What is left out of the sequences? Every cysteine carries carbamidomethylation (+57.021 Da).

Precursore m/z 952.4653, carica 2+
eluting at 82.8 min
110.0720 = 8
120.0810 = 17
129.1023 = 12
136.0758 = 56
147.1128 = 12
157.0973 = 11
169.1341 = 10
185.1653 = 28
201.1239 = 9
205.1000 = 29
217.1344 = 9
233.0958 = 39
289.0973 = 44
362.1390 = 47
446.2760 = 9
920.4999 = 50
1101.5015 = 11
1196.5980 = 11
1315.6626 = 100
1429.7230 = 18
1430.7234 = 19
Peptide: TMEINPENAIMDELRK
Chance of being right: 0.90
Modified residues: none
Monoisotopic mass: 1902.9179 Da
Mass error: -1.0 ppm
Intensity explained: 50%
Bonds covered: 5 of 15
Organism: Solanum lycopersicum
Neutral mass: 1902.916 Da
Explained peaks: 129.1023 (y1-18); 147.1128 (y1); 205.1000 (a2); 233.0958 (b2); 362.1390 (b3); 1315.6626 (y11); 1429.7230 (y12); 1430.7234 (y12+i)

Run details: Sample from Solanum lycopersicum. The digesting enzyme was trypsin. Mass spectrometer used: Q Exactive.